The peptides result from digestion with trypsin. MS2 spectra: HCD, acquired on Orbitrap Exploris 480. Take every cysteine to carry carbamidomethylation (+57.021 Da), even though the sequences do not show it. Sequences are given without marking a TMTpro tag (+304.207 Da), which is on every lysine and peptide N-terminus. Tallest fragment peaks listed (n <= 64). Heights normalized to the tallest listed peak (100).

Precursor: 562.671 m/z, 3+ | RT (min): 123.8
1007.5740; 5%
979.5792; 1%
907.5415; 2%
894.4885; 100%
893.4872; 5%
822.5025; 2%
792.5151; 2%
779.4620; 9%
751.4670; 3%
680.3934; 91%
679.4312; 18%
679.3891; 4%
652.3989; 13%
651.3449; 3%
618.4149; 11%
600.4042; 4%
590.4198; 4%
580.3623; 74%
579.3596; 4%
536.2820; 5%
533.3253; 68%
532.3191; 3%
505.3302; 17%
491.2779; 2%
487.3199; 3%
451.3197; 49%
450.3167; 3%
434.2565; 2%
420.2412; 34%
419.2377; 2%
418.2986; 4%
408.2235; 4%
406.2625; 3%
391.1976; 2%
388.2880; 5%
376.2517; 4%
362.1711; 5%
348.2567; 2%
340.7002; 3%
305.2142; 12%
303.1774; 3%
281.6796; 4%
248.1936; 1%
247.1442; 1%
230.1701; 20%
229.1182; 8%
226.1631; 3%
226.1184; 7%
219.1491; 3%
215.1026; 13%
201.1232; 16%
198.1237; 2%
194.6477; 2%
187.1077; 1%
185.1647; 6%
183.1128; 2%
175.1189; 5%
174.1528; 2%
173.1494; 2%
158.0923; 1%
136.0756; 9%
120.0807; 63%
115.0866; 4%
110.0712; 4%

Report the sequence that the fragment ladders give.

Precursor at m/z 562.671 and 3+, hence neutral mass 1684.991 Da.

y ladder as read from the C-terminus, with water plus a proton (19.018) as the base:
y1 451.3197: +432.3019 = K(+304.21)
y2 580.3623: +129.0426 = E
y3 679.4312: +99.0689 = V
y4 792.5151: +113.0839 = L/I
y5 907.5415: +115.0264 = D
Last y -> MH+ (whole peptide): 778.46 = a stretch of undetermined residues

Here is the b series, read from the N-terminus and starting from a proton (1.007):
b1 420.2412: +419.2339 = D with the terminal +304.21
b2 533.3253: +113.0841 = L/I
b3 680.3934: +147.0681 = F
b4 779.4620: +99.0686 = V
b5 894.4885: +115.0265 = D
b6 1007.5740: +113.0855 = L/I
Delta (MH+ - H2O - last b): 660.41 = a stretch of undetermined residues

DLFVDLVEK is the matched peptide, and its calculated mass is 1684.990 Da. Telling L from I takes more than these masses.

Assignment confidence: 99%
Assignments: 120.0807 is F immonium, 187.1077 is internal VD-CO, 201.1232 is internal DL-CO, 215.1026 is internal VD, 219.1491 is internal FV-CO, 226.1631 is y1 2+, 229.1182 is internal DL, 247.1442 is internal FV, 281.6796 is y2-H2O 2+, 305.2142 is cleaved tag, 362.1711 is internal FVD, 420.2412 is b1, 451.3197 is y1, 505.3302 is a2, 533.3253 is b2, 580.3623 is y2, 652.3989 is a3, 679.4312 is y3, 680.3934 is b3, 751.4670 is a4, 779.4620 is b4, 792.5151 is y4, 894.4885 is b5, 907.5415 is y5, 979.5792 is a6, 1007.5740 is b6